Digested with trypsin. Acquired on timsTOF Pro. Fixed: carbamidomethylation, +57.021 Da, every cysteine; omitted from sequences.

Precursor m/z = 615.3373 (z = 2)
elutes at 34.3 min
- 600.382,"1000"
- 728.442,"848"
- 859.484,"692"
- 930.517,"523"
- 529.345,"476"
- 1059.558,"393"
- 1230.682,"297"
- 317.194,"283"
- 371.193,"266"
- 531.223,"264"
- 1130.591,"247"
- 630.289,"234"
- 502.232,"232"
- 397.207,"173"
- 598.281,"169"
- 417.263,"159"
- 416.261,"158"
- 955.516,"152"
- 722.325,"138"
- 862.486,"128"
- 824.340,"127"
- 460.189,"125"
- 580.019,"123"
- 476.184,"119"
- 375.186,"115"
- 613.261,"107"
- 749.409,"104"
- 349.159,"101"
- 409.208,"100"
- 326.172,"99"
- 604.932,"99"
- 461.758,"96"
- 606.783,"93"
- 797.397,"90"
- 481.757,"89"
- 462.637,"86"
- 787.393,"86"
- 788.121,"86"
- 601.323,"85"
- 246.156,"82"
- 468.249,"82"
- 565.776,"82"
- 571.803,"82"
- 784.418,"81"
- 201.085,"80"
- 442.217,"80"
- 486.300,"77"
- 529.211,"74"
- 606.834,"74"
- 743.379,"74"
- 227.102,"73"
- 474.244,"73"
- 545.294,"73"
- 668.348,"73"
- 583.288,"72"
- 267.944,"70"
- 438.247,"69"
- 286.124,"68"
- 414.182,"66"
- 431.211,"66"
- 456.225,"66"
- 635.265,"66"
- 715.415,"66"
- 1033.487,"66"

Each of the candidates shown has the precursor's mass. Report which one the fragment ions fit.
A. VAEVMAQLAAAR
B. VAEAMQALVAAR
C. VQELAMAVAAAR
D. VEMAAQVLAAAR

B - VAEAMQALVAAR.

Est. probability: 0.99
Labelled peaks:
m/z 600.382: y6
m/z 728.442: y7
m/z 859.484: y8
m/z 930.517: y9
m/z 529.345: y5
m/z 1059.558: y10
m/z 317.194: y3
m/z 371.193: b4
m/z 1130.591: y11
m/z 630.289: b6
m/z 502.232: b5
m/z 416.261: y4
m/z 460.189: internal EAMQ
m/z 613.261: b6-NH3
m/z 246.156: y2
m/z 201.085: internal AE